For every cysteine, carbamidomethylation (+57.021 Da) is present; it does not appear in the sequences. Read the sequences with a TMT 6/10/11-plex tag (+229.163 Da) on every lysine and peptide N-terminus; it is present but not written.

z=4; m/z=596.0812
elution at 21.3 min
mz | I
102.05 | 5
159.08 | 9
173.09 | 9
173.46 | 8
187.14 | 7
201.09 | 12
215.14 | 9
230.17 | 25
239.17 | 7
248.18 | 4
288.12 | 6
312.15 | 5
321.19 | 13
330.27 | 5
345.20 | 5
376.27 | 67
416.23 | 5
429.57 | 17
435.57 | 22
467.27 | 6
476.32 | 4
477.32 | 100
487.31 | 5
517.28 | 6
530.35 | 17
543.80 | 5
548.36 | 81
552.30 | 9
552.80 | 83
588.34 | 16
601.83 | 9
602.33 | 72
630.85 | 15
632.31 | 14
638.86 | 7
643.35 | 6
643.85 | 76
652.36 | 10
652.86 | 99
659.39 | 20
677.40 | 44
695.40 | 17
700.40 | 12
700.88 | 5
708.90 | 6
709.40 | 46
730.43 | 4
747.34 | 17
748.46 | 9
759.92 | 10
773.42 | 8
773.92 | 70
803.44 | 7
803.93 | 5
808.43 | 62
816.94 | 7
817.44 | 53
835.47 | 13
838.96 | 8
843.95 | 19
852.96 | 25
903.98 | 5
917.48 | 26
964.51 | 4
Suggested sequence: DATDDKVTIESAEATK
Conf.: 99%
Molecular formula: C93[13C]12H176N21[15N]3O37 | Calculated mass: 2380.2942 Da | Mass error: +0.6 ppm | Bonds covered: 15 of 15 | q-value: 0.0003 | Measured neutral mass: 2380.296 Da
Peak assignments:
376.27,y1
477.32,y2
239.17,y2++
548.36,y3
677.40,y4
835.47,y6
964.51,y7
345.20,b1
416.23,b2
517.28,b3
632.31,b4
747.34,b5
552.80,b6++
602.33,b7++
652.86,b8++
709.40,b9++
773.92,b10++
817.44,b11++
852.96,b12++
917.48,b13++
530.35,y3-H2O
659.39,y4-H2O
730.43,y5-H2O
630.85,y10-NH3++
543.80,b6-H2O++
643.85,b8-H2O++
700.40,b9-H2O++
700.88,b9-NH3++
808.43,b11-H2O++
843.95,b12-H2O++
159.08,internal SA
173.09,internal AT
187.14,internal TI-CO
201.09,internal AE
215.14,internal TI
288.12,internal ATD
102.05,imm. E
230.17,tag ion

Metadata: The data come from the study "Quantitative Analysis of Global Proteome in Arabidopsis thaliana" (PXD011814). This sample is of Arabidopsis thaliana origin. The sample: material: seedling. The proteins underwent trypsin digestion. Mass spectrometer Q Exactive, fragmentation HCD.